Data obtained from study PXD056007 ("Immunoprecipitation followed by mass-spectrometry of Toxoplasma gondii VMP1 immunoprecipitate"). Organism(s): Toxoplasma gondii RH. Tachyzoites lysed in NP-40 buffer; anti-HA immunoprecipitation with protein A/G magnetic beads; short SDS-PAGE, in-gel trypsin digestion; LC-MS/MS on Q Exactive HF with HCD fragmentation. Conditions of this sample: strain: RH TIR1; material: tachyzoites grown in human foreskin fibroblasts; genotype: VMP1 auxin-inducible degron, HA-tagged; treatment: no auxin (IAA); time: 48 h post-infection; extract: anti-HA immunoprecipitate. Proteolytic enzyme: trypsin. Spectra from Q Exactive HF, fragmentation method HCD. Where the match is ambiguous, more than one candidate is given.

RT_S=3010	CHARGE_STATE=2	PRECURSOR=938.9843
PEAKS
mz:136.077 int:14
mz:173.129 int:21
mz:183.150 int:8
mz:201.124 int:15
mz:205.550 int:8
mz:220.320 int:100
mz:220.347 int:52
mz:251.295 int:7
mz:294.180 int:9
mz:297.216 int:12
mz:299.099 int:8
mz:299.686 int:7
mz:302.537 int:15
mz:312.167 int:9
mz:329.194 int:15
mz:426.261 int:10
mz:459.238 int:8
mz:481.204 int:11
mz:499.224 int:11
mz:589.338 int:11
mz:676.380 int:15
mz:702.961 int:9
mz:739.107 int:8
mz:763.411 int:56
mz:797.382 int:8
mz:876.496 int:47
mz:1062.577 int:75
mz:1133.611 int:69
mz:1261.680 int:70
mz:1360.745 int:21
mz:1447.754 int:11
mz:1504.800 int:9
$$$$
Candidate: SLGDGSVQAWISSLFGPR (prob. 99%)
Mods: none
Monoisotopic mass: 1875.9479 Da
Mass error: +3.3 ppm
Matched intensity: 59%
Bond coverage: 10 of 17
Protein match: Alpha-galactosidase (BN1205_058220, B9QIJ3)
Residues: 401-418
Species: Toxoplasma gondii
Precursor neutral mass: 1875.954 Da
Stretches of unproven order: S1-L2, G3-D4, G5-S6, S13-F15, G16-R18
Peak annotations: 173.129: a2, 201.124: b2, 312.167: y3-NH3, 329.194: y3, 459.238: y4-NH3, 676.380: y6, 763.411: y7, 797.382: b9-H2O, 876.496: y8, 1062.577: y9, 1133.611: y10, 1261.680: y11, 1360.745: y12, 1504.800: y14